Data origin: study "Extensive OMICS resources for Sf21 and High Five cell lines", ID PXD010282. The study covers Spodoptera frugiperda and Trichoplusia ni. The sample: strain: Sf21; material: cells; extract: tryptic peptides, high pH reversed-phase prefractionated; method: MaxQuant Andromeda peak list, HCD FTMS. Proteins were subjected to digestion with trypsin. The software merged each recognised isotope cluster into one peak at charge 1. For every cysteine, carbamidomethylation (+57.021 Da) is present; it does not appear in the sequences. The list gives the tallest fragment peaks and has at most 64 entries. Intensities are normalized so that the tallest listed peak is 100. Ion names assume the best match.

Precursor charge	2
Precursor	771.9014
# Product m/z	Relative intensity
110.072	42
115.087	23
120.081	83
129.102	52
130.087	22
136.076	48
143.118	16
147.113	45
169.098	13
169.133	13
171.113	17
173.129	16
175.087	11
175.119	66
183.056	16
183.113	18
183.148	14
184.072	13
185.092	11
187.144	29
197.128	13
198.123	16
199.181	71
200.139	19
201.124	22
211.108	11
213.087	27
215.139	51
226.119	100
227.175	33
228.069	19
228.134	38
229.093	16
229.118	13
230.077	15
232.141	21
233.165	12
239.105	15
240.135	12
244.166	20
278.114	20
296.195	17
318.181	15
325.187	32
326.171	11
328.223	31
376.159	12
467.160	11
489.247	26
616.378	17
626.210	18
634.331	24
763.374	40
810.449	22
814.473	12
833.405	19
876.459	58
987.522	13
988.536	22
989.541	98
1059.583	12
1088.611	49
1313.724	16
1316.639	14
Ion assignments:
- 175.119: y(1) +R
- 634.331: y(4) +QW[Dioxidation]I
- 763.374: y(5) +E
- 876.459: y(6) +I
- 989.541: y(7) +L
- 1088.611: y(8) +V
- 1313.724: y(10) +PQ
- 230.077: b(2) +ND
- 489.247: y(3)-NH3
- 325.187: internal PQV
Best match: NDPQVLIEQW[Dioxidation]IR
Estimated probability: 0.85
Could also be: none of these - 0.15
Error: +2.9 ppm; Cleavages seen: 7 of 11; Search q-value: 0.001; Residues whose order the peaks leave open: N1-D2, P3-Q4, Q9-I11